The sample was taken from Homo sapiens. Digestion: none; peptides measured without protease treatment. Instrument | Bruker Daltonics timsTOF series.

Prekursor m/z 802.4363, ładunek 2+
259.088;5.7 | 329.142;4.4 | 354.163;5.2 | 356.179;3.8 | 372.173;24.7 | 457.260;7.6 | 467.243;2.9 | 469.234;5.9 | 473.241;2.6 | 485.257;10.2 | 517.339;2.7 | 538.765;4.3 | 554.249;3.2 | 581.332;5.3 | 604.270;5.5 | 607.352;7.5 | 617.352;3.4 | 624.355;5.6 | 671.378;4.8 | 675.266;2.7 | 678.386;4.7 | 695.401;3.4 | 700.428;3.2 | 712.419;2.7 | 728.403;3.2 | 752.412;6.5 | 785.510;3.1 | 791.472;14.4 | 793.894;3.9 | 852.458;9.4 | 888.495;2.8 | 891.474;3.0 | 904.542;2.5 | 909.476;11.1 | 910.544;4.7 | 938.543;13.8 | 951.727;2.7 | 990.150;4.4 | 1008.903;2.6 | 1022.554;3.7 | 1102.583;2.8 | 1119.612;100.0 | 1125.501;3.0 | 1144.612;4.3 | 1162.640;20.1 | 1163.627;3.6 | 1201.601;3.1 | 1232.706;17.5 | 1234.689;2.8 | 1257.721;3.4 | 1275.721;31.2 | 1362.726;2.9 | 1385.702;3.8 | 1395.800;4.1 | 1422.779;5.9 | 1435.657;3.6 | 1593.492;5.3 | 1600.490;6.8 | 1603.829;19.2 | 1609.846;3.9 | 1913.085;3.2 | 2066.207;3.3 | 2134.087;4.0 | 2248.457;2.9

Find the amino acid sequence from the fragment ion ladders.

Precursor m/z 802.4363 at 2+ works out to 1602.858 Da neutral mass.

Starting from water plus a proton (19.018), the y series reads from the C-terminus:
y2 329.142: +310.124 = possibly F + Y
y(n) 852.458: +523.316 = a stretch of undetermined residues
y(n) 909.476: +57.018 = G
y(n) 1022.554: +113.078 = L/I
y(n) 1119.612: +97.058 = P
y(n) 1232.706: +113.094 = L/I
MH+ - last y ion: 371.16 = a stretch of undetermined residues

b series, reading in from the N-terminus, initial value a proton (1.007):
b2 259.088: +258.081 = a mass that would fit E + E
b3 372.173: +113.085 = L/I
b4 485.257: +113.084 = L/I
b6 695.401: +210.144 = possibly L/I + P
b7 752.412: +57.011 = G
b(n) 1162.640: +410.228 = a stretch of undetermined residues
b(n) 1275.721: +113.081 = L/I
b(n) 1422.779: +147.058 = F
The gap from the last b ion to the whole peptide (MH+, less water) is 163.08, which corresponds to Y

The steps fix <gap 258.081>LLPLG<gap 410.228>LFY, where a mass stands for residues that they leave open. Read L as L or I.

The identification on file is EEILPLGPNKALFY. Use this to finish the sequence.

EE weighs 258.085, for the gap of 258.081.
PNKA weighs 410.228, for the gap of 410.228.
Calculated mass 1602.866 Da; observed 1602.858 Da.

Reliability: almost certain, 99%
Peak labels: 329.14 (y2), 852.46 (y7), 909.48 (y8), 1022.55 (y9), 1119.61 (y10), 1232.71 (y11), 259.09 (b2), 372.17 (b3), 485.26 (b4), 695.40 (b6), 752.41 (b7), 1162.64 (b11), 1275.72 (b12), 1422.78 (b13), 1102.58 (y10-NH3), 354.16 (b3-H2O), 467.24 (b4-H2O), 1144.61 (b11-H2O), 1257.72 (b12-H2O), 457.26 (a4), 607.35 (internal PLGPNK), 671.38 (internal PNKALF), 1163.63 (b11 M+1)